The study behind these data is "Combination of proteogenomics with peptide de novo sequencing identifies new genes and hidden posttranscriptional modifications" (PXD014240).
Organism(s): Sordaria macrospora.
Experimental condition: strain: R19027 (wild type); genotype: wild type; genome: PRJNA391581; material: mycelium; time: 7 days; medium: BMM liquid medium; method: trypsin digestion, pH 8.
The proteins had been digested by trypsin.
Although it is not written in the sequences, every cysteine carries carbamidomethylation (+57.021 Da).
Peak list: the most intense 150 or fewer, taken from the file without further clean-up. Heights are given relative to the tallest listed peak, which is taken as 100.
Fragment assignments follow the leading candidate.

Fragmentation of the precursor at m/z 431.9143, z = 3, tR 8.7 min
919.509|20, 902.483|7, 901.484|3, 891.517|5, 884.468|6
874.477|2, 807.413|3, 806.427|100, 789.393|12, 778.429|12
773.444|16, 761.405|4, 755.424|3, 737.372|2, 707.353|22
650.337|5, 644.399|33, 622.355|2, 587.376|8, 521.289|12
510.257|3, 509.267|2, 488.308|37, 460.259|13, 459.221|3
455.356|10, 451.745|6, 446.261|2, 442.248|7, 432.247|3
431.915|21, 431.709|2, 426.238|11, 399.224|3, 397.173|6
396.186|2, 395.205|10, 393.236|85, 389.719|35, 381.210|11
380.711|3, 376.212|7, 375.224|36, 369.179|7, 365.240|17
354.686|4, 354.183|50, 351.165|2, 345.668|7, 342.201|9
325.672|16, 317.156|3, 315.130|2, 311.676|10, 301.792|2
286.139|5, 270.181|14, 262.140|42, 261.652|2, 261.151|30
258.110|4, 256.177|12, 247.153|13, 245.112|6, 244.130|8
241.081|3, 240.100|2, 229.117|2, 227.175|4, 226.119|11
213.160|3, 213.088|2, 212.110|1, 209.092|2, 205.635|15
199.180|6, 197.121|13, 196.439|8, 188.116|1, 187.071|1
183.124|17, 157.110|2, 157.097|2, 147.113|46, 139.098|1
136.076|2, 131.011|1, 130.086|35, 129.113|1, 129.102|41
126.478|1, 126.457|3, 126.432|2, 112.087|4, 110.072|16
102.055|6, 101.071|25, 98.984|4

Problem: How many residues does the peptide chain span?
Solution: 11 amino acid residues.

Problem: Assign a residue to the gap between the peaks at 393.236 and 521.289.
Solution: Here the gap is 128.053, a match for glutamine (Q) with its residue mass of 128.059.

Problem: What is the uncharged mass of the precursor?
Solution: 1292.721 Da; that is (m/z − 1.00728) times 3.

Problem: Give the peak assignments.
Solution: y1 at 147.113; y2 at 262.140; y3 at 375.224; y3(2+) at 188.116; y4 at 488.308; y5 at 587.376; y6 at 644.399; y7 at 773.444; b2 at 256.177; b3 at 393.236; b3(2+) at 197.121; b4 at 521.289; b4(2+) at 261.151; b5 at 650.337; b5(2+) at 325.672; b6 at 707.353; b6(2+) at 354.183; b7 at 806.427; b8 at 919.509; b8(2+) at 460.259; y1-H2O at 129.102; y1-NH3 at 130.086; y2-H2O at 244.130; y2-NH3 at 245.112; y7-H2O at 755.424; y8-NH3 at 884.468; y8-H2O(2+) at 442.248; b3-NH3 at 376.212; b5-NH3(2+) at 317.156; b6-NH3(2+) at 345.668; b7-NH3 at 789.393; b7-NH3(2+) at 395.205; b8-NH3 at 902.483; b8-NH3(2+) at 451.745; a1 at 129.113; a3 at 365.240; a7 at 778.429; a8 at 891.517; parent-NH3(3+) at 426.238; parent(3+) at 431.915; int(GV) at 157.097; int(EG) at 187.071; int(LL-CO) at 199.180; int(VL) at 213.160; int(LL) at 227.175; int(LD) at 229.117; int(QE-H2O) at 240.100; int(QE) at 258.110; int(GVL) at 270.181; int(EGV) at 286.139; int(QEG) at 315.130; int(LLD) at 342.201; int(EGVL) at 399.224; Q immonium at 101.071; E immonium at 102.055; H immonium at 110.072; R-NH3 immonium at 112.087; b4(2+) iso1 at 261.652; b6(2+) iso1 at 354.686; parent(3+) iso1 at 432.247

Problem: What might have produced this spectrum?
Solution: RVHQEGVLLDK [confident, 99%]